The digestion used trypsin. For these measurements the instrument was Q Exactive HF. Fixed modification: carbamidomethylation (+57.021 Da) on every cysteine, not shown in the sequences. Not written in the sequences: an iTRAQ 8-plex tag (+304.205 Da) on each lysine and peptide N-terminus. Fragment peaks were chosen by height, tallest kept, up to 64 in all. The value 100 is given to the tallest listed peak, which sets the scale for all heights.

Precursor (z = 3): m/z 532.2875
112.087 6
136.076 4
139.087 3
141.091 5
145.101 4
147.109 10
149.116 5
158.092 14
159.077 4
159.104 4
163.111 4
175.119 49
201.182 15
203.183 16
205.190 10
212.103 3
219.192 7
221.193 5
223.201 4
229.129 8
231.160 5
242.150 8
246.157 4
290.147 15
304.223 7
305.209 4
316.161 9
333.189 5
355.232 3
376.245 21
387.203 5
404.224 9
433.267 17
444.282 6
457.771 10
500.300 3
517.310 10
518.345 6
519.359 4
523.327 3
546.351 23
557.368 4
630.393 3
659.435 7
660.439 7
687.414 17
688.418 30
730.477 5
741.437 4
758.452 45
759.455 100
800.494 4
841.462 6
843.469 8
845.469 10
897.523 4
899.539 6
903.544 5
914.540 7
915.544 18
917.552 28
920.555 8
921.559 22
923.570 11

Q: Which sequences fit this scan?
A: RLPENLYDDR (prob. 95%)

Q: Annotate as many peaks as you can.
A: y1 = 175.12, y2 = 290.15, y1-NH3 = 158.09, b5++ = 457.77, b5 = 914.54, imm(R-NH3) = 112.09, b1++ = 231.16, imm(Y) = 136.08, b2-NH3 = 557.37, b4 = 800.49

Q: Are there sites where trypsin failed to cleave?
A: 1 missed: after R1.